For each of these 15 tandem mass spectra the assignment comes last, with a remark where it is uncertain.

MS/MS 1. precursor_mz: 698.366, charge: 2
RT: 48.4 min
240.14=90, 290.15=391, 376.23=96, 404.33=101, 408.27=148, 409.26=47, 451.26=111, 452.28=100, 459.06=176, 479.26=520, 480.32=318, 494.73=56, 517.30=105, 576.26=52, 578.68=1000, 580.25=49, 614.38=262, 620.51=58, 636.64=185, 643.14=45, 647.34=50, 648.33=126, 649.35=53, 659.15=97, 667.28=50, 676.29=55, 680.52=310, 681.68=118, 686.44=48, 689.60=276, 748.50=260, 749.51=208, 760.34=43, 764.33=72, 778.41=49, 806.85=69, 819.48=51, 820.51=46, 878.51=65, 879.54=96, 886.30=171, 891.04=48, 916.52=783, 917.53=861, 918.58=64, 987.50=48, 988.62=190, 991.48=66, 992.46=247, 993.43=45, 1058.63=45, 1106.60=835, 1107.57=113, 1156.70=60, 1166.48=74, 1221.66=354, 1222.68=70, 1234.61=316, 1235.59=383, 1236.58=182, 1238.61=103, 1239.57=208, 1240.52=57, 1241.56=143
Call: (tmtpro)-VTMQNLN(deam)DR (99%)
Marked peaks: b7 1106.60, y2 290.15, b8 1221.66, p-H2O++ 689.60, y5-H2O 614.38, y8 992.46, b7 iso1 1107.57, b1 404.33, a1 376.23, b4 764.33, b8 iso1 1222.68, b6 991.48, b5 878.51, y8 iso1 993.43, y6 760.34

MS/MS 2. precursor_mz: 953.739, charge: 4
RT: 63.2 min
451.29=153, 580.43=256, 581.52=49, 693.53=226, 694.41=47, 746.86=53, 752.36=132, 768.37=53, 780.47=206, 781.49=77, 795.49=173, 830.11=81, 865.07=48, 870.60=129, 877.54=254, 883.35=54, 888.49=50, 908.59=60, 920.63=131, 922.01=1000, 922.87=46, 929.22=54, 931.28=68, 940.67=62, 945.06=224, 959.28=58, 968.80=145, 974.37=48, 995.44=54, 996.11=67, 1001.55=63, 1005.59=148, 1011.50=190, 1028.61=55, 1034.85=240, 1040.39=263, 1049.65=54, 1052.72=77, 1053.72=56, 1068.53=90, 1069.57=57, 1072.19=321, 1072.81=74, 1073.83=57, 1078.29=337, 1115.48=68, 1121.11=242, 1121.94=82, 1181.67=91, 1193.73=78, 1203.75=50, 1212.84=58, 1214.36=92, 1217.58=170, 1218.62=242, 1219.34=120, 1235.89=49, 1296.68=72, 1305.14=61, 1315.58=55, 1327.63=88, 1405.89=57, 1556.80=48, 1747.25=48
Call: (tmtpro)-TTSFFLNSPEK(tmtpro)EHQEMDEGSQSLEK(tmtpro) via the M+1 peak (98%)
Marked peaks: b11-H2O++ 922.01, b23+++ 1078.29, b23-H2O+++ or b23-NH3+++ 1072.19, b22+++ 1040.39, y2 580.43, b17+++ 877.54, b24+++ 1121.11, y3 693.53, y4 780.47, b21+++ 1011.50, b15+++ or y15+++ 795.49, y1 451.29, b20+++ 968.80, b18+++ 920.63, y17+++ or b5-H2O 870.60, y8 1181.67, y4 iso1 781.49, y7 1052.72, y9 1296.68, b11++ 931.28, b6 1001.55, y17++ 1305.14, y5 908.59, y19++ 1405.89, y7 iso1 1053.72, b5 888.49, y2 iso1 581.52, y11 1556.80, y3 iso1 694.41

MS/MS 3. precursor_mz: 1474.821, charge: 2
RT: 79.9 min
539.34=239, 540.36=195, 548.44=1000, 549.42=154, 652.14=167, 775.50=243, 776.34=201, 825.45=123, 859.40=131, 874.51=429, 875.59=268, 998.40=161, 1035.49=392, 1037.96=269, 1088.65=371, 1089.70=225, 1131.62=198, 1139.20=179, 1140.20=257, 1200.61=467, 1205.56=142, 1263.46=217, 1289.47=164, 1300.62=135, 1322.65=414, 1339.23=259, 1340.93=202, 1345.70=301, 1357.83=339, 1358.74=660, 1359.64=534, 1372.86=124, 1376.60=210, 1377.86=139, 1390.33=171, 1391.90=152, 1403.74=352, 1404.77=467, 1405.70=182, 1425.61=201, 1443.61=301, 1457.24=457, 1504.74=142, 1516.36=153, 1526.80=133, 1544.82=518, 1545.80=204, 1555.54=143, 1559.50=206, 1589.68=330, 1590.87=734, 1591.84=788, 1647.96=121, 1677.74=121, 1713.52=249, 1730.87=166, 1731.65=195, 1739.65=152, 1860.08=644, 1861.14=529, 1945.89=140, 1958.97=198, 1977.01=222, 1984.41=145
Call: (tmtpro)-FSMPGFK(tmtpro)GEGPDVDVNLPK(tmtpro) via the M+2 peak (99%)
Marked peaks: y2 548.44, y5 874.51, y7 1088.65, b7 1403.74, y10 1357.83, b9 1589.68, y5 iso1 875.59, y4 775.50, b2 539.34, y7 iso1 1089.70, y16++ 1139.20, b3-H2O 652.14, y2 iso1 549.42, y9 1300.62, y12-NH3 1526.80

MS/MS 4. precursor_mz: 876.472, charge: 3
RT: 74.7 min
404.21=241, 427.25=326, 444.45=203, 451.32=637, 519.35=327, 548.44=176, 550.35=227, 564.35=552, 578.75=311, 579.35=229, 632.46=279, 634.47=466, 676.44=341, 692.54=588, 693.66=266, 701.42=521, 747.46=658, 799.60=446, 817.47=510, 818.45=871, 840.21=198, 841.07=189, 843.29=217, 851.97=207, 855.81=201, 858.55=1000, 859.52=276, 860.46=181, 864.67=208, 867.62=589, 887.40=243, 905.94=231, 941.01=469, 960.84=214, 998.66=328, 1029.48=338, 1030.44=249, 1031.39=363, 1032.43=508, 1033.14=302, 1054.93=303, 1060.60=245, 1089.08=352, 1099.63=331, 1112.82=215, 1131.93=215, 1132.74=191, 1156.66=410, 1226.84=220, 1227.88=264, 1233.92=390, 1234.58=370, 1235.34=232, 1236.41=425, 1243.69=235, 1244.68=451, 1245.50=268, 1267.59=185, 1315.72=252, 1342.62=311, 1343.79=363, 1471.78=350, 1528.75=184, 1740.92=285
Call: (tmtpro)-VDIN(deam)APDVDVQGPDWHLK(tmtpro) (98%)
Marked peaks: b5 818.45, b4 747.46, y1 451.32, y9++ 692.54, y2 564.35, y3 701.42, b16++ 1032.43, y14++ 941.01, b9 1244.68, y11++ 799.60, y7 1156.66, b10 1343.79, b17++ 1089.08, b11 1471.78, y6 1099.63, y15++ 998.66, b2 519.35, y16++ 1054.93, b14 1740.92, b3 632.46, b9 iso1 1245.50, b1 404.21, y13++ 905.94, y6++ 550.35, y17++ 1112.82, y4++ 444.45, y8-NH3 1267.59, b12 1528.75

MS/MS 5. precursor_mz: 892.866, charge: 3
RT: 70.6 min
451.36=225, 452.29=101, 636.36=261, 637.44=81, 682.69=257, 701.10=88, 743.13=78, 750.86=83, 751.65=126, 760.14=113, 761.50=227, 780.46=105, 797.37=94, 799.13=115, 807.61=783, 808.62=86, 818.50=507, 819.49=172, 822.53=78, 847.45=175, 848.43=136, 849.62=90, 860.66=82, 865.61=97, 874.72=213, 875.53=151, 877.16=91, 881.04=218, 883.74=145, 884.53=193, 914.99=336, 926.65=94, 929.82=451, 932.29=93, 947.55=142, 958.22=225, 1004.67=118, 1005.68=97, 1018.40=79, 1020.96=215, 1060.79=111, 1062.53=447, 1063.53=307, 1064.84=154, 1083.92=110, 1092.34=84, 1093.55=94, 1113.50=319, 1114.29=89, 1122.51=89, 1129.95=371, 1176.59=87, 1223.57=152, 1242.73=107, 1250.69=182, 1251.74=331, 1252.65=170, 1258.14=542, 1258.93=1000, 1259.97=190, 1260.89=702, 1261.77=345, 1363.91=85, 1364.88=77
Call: (tmtpro)-ISMPDVDLHLK(tmtpro)GPNVK(tmtpro) via the M+1 peak (99%)
Marked peaks: y9++ 807.61, y5 818.50, b11++ 929.82, b7 1062.53, y15++ 1129.95, y11++ 914.99, b15++ 1113.50, b7 iso1 1063.53, b3 636.36, y7++ 682.69, y4 761.50, y1 451.36, b12++ 958.22, y6 1250.69, y5 iso1 819.49, b6 947.55, y7 1363.91, y8++ 750.86, b3 iso1 637.44, y7 iso1 1364.88

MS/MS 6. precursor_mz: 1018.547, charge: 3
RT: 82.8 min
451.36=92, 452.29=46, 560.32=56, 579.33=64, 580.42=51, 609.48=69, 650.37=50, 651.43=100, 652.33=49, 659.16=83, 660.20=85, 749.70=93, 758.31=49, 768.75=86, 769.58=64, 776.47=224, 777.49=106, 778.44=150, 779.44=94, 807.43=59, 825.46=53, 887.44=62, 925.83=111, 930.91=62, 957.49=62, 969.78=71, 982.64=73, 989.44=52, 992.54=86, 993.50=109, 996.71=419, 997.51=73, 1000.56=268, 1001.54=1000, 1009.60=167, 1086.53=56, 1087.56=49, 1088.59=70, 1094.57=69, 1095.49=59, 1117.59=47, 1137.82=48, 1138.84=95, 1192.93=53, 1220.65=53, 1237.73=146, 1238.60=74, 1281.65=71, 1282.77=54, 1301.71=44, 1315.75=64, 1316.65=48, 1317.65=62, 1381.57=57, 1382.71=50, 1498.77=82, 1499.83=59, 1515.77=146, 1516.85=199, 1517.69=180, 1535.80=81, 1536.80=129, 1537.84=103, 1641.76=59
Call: (tmtpro)-AEVTAPDVEVSLPSMEVDVQAQK(tmtpro) via the M+3 peak (90%)
Marked peaks: b5 776.47, y4 778.44, b12 1515.77, b5 iso1 777.49, y4 iso1 779.44, y1 451.36, y11++ 768.75, y6 992.54, y11 1535.80, y15++ 982.64, b10 1315.75, y2 579.33, y8 1220.65, y3 650.37, b10 iso1 1316.65

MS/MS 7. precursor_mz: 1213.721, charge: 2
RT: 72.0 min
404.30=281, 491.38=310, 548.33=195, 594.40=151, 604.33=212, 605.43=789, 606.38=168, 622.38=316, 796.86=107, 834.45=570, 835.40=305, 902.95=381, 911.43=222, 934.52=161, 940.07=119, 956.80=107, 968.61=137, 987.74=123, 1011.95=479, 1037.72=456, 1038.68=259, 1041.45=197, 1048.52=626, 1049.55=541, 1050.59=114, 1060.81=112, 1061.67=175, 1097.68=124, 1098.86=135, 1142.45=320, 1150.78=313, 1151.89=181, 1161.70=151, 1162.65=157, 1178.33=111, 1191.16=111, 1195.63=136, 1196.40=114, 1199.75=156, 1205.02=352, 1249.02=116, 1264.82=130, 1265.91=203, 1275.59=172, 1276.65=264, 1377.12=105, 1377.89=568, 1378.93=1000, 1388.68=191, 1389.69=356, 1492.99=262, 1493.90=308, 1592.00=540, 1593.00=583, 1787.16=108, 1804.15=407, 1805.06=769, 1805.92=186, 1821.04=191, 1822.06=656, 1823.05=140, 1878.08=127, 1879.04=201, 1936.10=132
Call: (tmtpro)-VSMPDVDLNLK(tmtpro)GPK(tmtpro) via the M+1 peak (65%) or (tmtpro)-VSMPDVDLN(deam)LK(tmtpro)GPK(tmtpro) (35%)
Marked peaks under the best match: y3 605.43, b7 1048.52, y9 iso1 1593.00, b5 834.45, y7 1377.89, y9 1592.00, y13++ 1011.95, y4 1037.72, y11 1804.15, y11++ 902.95, b3 622.38, y5 1150.78, b2 491.38, b5 iso1 835.40, b1 404.30, y8 1492.99, y4 iso1 1038.68, b3-H2O 604.33, y2 548.33, b11 1821.04, b10 1388.68, y5 iso1 1151.89, b9 1275.59, y3 iso1 606.38, a3 594.40, b8 1161.70, y6 1264.82, b12 1878.08, y11-NH3 1787.16, y9++ 796.86

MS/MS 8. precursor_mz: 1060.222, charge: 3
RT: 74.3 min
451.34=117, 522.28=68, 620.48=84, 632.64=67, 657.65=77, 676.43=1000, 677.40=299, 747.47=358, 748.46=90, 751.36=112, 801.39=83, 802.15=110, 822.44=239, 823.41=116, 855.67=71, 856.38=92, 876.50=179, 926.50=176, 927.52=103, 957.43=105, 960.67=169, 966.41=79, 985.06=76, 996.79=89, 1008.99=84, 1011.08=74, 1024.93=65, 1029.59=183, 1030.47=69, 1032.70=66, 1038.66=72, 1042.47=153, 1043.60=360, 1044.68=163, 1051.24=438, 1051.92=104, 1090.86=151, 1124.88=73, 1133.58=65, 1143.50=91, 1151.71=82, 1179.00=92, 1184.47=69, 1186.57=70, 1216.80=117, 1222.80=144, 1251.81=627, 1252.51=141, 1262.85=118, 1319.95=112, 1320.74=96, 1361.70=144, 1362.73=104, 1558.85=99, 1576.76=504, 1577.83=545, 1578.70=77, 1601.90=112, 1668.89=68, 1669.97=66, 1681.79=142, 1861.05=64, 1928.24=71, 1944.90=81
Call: (tmtpro)-TDVMAPDVEVSQPSVEVDVEAPGAK(tmtpro) via the M+1 peak (99%)
Marked peaks: y4 676.43, b21++ 1251.81, b12 iso1 1577.83, b12 1576.76, y5 747.47, y4 iso1 677.40, b5 822.44, y6 876.50, b10 1361.70, y1 451.34, b5 iso1 823.41, y13 1601.90, b4 751.36, b10 iso1 1362.73, b12-H2O 1558.85, y20++ 1179.00, y5 iso1 748.46, b3 620.48, y13++ 801.39, b19++ 1151.71, y2 522.28, b8 1133.58

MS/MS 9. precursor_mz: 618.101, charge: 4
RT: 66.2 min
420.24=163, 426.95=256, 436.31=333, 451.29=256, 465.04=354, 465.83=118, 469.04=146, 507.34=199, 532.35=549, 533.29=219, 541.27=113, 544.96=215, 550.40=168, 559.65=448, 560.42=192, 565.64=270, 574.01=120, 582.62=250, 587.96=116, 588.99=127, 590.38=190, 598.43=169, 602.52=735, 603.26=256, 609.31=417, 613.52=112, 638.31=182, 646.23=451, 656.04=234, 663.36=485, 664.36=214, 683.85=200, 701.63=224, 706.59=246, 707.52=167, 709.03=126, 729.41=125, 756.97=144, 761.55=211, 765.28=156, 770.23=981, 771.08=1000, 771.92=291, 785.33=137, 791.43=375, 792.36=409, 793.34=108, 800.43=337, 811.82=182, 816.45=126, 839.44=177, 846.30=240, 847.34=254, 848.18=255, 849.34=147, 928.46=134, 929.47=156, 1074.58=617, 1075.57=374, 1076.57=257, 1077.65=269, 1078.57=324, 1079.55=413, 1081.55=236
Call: (tmtpro)-DK(tmtpro)PITFTQHQMPLFR via the M+2 peak (99%)
Marked peaks: b8++ 770.23, b10+++ 602.52, y4 532.35, y5 663.36, b11+++ 646.23, y6 791.43, y7++ 465.04, b2++ 426.95, b5++ 582.62, b7++ 706.59, b6++ 656.04, y4 iso1 533.29, y5 iso1 664.36, b1 420.24, y7 928.46

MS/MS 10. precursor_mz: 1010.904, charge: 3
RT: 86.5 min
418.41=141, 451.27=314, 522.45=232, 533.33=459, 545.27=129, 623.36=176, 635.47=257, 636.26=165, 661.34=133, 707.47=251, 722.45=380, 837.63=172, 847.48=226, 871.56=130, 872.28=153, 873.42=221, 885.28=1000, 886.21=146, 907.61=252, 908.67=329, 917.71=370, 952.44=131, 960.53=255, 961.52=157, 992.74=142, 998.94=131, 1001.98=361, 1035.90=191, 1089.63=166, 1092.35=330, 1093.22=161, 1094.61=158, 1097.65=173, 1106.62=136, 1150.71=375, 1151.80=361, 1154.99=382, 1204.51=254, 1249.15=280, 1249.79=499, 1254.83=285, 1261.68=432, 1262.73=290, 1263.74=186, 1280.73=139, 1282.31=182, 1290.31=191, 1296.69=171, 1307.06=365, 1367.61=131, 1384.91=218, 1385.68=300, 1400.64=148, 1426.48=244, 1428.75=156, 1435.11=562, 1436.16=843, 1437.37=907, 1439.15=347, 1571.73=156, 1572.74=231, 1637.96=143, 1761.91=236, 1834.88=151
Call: (tmtpro)-LDGAWLEGDLSLADK(tmtpro)DVTAK(tmtpro) via the M+1 peak (99%)
Marked peaks: y11++ 885.28, b2 533.33, b9 1261.68, b16++ 1154.99, y4 722.45, y19++ 1307.06, y15++ 1092.35, y1 451.27, b9 iso1 1262.73, b18++ 1254.83, y18++ 1249.15, y6++ 635.47, b6 960.53, b17++ 1204.51, y2 522.45, b5 847.48, y7 1384.91, y14++ 1035.90, b19++ 1290.31, y3 623.36, y5 837.63, b7 1089.63, b6 iso1 961.52, y10-H2O 1637.96, b1 418.41, b4 661.34, y19+++ 871.56, b7++ 545.27

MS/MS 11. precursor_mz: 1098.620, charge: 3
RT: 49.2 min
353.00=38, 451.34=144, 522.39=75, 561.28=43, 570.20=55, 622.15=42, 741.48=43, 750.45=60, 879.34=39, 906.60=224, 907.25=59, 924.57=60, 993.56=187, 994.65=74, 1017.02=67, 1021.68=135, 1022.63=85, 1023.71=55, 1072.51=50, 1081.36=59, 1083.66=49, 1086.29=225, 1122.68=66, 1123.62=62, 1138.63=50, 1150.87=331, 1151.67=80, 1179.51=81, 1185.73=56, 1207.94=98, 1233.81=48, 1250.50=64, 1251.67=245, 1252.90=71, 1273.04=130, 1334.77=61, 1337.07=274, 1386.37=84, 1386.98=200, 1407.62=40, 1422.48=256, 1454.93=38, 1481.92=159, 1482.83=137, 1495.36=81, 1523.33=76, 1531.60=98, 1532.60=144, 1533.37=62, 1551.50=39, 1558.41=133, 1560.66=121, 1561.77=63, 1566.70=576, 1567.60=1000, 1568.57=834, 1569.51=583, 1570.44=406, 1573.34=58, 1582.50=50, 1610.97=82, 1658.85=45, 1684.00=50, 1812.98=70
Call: (tmtpro)-GK(tmtpro)EGSALTEGAK(tmtpro)EEGGEEVAK(tmtpro) via the M+1 peak (99%)
Marked peaks: b14++ 1150.87, b18++ 1337.07, y9 1251.67, b13++ 1086.29, y12++ or b3-NH3 906.60, y7 993.56, b9 1481.92, y1 451.34, b9 iso1 1482.83, y14++ or b12++ 1021.68, b16++ 1207.94, b19++ 1386.37, b15++ 1179.51, y2 522.39, y7 iso1 994.65, y8 1122.68, b8-H2O 1334.77, y4 750.45, y18++ 1185.73, b6 1138.63, y10 1684.00, b7-H2O 1233.81, b9++ 741.48

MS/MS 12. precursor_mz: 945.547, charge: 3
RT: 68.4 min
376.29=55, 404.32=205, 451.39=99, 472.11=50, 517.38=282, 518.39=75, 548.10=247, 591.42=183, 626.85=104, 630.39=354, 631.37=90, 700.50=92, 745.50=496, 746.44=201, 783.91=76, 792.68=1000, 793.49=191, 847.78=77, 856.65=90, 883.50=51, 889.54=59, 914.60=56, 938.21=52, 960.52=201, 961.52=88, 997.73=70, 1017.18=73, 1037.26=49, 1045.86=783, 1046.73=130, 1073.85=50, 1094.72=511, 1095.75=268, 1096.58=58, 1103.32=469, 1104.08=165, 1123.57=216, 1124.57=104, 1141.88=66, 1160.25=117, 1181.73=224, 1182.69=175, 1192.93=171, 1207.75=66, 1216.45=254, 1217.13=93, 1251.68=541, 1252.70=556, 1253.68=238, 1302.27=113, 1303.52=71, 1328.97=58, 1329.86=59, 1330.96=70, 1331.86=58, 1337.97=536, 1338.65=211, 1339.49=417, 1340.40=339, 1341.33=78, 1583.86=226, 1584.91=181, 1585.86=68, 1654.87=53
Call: (tmtpro)-VLIN(deam)GSAYQPSFASPNK(tmtpro)K(tmtpro) (98%)
Marked peaks: y9++ 792.68, y14++ 1045.86, y6 1252.70, b9 1251.68, y4 1094.72, b4 745.50, y15++ 1103.32, b3 630.39, b2 517.38, y4 iso1 1095.75, y17++ 1216.45, y4++ 548.10, y6 iso1 1253.68, y9 1583.86, y5 1181.73, b8 1123.57, b1 404.32, b4 iso1 746.44, b7 960.52, y5++ 591.42, y9 iso1 1584.91, y5 iso1 1182.69, b17++ 1192.93, b8 iso1 1124.57, y1 451.39, y7++ 700.50, y10++ 856.65, b3 iso1 631.37, b7 iso1 961.52, b2 iso1 518.39, y13++ 1017.18, y3 997.73, b6 889.54, a1 376.29, y11++ 938.21, y2 883.50

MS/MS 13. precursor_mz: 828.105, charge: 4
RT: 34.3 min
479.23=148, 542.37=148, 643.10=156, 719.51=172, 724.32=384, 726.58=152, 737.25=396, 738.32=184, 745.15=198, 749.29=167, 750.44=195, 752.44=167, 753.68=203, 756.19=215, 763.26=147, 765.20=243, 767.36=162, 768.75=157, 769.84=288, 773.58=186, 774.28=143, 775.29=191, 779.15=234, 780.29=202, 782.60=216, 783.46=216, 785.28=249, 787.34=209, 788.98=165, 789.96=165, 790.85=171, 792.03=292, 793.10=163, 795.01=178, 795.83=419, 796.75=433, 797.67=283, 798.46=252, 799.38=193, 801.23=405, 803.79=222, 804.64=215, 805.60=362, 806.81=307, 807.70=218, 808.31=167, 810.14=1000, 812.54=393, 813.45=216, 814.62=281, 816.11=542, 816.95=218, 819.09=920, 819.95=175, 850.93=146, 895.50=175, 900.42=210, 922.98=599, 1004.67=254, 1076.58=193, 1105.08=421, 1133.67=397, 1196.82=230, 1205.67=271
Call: (tmtpro)-GSGGSSYGSGGGSYGSGGGGGGHGSYGSGSSSGGYR (85%) or something unlisted (15%)
Marked peaks: y22++ 922.98, y26++ 1105.08, y27++ 1133.67, b6 or y26+++ 737.25, y29++ 1205.67, y23++ 1004.67, b7 900.42, y25++ 1076.58, y20++ 850.93

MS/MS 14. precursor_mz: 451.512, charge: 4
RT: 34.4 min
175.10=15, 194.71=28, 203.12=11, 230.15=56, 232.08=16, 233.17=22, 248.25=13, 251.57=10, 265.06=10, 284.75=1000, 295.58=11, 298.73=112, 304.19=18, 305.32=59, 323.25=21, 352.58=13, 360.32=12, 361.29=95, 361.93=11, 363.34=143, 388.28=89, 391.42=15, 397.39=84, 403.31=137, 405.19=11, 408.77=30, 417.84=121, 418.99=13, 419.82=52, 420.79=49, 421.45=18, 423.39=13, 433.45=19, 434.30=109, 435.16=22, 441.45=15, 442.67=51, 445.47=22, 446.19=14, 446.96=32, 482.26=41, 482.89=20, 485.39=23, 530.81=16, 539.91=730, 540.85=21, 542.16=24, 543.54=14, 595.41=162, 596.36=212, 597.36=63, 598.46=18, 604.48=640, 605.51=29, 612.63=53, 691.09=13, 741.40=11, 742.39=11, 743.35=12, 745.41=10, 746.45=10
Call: K(tmtpro)YEDEINK(tmtpro)R (95%)
Marked peaks: y6++ 539.91, y7++ 604.48, b2 596.36, y7-H2O++ 595.41, b3++ 363.34, y7+++ 403.31, y4++ 417.84, b2++ 298.73, y3++ 361.29, y7-H2O+++ 397.39, b2 iso1 597.36, y5++ 482.26, b5++ 485.39

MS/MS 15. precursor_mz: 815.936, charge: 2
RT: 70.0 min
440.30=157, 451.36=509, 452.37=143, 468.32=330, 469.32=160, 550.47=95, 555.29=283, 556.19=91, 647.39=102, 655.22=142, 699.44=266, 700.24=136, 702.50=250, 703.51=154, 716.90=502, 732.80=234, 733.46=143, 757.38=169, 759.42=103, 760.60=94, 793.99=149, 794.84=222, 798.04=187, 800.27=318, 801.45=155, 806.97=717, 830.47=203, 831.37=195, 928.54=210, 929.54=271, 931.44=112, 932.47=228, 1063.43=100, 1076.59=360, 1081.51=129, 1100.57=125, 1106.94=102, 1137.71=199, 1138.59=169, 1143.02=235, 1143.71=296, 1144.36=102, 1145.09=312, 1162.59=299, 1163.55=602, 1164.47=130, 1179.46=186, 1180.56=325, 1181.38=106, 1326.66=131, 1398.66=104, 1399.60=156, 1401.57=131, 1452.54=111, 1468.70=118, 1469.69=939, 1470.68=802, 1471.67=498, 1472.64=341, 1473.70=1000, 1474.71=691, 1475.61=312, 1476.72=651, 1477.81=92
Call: (tmtpro)-YSFGATC(mmts)VK(tmtpro) via the M+1 peak (99%)
Marked peaks: y1 451.36, b1 468.32, y4 800.27, y8 1162.59, b2 555.29, y3 699.44, b3 702.50, y6 928.54, b5 830.47, b8 1179.46, a1 440.30, y4 iso1 801.45, y1 iso1 452.37, y3 iso1 700.24, b6 931.44, b4 759.42, y2 550.47, b2 iso1 556.19

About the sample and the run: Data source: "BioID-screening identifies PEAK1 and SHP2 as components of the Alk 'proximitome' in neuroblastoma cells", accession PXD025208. Origin (species): Homo sapiens. Streptavidin pull-down of biotinylated proteins, on-bead LysC/trypsin digestion, TMTpro 16-plex labelling, high-pH reversed-phase fractionation into 5 fractions; nanoLC C18 on Orbitrap Fusion Lumos, SPS-MS3 reporter quantitation. Recorded for this sample: strain: neuroblastoma cell line expressing inducible ALK-BirA*; material: cells; extract: streptavidin pull-down of biotinylated proteins. Peptides were produced with trypsin as the protease. The instrument was Orbitrap Fusion Lumos, and the fragmentation method was CID. Expect fragment mass errors of up to 0.5 m/z.